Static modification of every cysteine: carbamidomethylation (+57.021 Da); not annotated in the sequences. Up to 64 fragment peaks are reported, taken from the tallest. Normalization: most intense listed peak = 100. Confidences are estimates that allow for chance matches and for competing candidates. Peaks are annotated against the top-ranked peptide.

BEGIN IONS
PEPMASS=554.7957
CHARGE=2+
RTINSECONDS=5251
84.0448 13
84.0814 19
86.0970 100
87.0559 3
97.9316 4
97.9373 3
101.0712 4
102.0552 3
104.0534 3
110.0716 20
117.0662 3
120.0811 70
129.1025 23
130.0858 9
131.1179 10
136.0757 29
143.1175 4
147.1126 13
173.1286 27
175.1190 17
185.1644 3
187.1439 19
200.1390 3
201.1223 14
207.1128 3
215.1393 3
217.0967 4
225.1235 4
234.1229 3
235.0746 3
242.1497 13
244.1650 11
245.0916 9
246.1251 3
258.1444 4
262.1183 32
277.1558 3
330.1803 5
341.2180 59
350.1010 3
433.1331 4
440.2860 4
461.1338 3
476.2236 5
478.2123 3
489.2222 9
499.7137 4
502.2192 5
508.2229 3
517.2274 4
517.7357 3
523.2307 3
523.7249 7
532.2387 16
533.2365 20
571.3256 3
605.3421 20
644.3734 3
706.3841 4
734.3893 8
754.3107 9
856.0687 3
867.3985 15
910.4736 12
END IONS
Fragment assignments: 147.1126 (y1), 244.1650 (y2), 341.2180 (y3), 440.2860 (y4), 571.3256 (y5), 734.3893 (y6), 262.1183 (b2), 129.1025 (y1-H2O), 130.0858 (y1-NH3), 245.0916 (b2-NH3), 234.1229 (a2), 277.1558 (IY internal), 84.0814 (imm. K-NH3), 86.0970 (imm. L/I), 87.0559 (imm. N), 104.0534 (imm. M), 120.0811 (imm. F), 136.0757 (imm. Y)
Best match: FNIYMVPPK
Conf.: very strong
Calculated mass: 1107.5787 Da | Intensity explained: 54% | Measured neutral mass: 1107.577 Da | Residues whose order the peaks leave open: F1-N2

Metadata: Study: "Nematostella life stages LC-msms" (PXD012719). The biological source of the sample is Nematostella vectensis. Cleavage enzyme: trypsin. Spectra were recorded on Q Exactive using HCD fragmentation.